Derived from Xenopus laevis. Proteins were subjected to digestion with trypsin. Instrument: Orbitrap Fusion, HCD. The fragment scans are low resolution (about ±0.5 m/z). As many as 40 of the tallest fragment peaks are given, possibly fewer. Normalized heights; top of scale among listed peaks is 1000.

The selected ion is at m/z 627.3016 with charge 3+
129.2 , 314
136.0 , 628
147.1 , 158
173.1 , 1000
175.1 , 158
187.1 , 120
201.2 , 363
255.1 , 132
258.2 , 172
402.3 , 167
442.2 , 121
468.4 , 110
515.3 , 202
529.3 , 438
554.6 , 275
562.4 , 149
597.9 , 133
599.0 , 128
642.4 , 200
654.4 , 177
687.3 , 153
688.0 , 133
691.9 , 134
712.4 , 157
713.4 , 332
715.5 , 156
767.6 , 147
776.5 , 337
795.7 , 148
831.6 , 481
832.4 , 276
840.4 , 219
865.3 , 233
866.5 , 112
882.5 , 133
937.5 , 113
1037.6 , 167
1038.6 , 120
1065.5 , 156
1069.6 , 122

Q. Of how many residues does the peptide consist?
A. Length: 16 residues.

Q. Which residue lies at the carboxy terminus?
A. Lysine, K.

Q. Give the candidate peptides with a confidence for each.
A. SLQEDLEEAGKEFQEK (prob. 0.99)

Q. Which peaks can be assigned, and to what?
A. 147.1 y1 +K | 865.3 y7 | 1065.5 y9 +EA | 597.9 y10^2 +E | 654.4 y11^2 +L | 776.5 y13^2 +ED | 840.4 y14^2 +Q | 201.2 b2 +SL | 129.2 y1-18 | 258.2 y2-18 | 173.1 a2